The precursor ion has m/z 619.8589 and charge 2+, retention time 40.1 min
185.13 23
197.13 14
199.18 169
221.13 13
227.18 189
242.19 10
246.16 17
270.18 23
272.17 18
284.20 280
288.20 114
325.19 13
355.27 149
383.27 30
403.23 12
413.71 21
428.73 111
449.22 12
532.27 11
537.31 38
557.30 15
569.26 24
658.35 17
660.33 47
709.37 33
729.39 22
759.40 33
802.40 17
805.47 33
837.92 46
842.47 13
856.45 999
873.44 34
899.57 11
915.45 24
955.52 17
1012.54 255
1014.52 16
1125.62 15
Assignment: LLGVPVQEDLR (99%)
Molecular formula: C55H95N15O17
Precursor mass error: +0.2 ppm
Backbone bonds with an ion: 9 of 10
Taxon: Chaetomium thermophilum
Observed mass: 1237.703 Da
Ion assignments: 197.13 = VP internal | 199.18 = a_2 | 227.18 = b_2 | 270.18 = LGV internal | 284.20 = b_3 | 288.20 = y_2 | 325.19 = PVQ internal | 355.27 = a_4 | 383.27 = b_4 | 403.23 = y_3 | 428.73 = y_7^2 | 532.27 = y_4 | 569.26 = PVQED internal | 660.33 = y_5 | 759.40 = y_6 | 856.45 = y_7 | 955.52 = y_8 | 1012.54 = y_9 | 1125.62 = y_10

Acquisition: Material from Thermochaetoides thermophila was analysed. Sample conditions: material: purified mitochondrial complex I. Peptides were generated by digestion with trypsin. Recorded with HCD fragmentation (instrument: Orbitrap Fusion Lumos).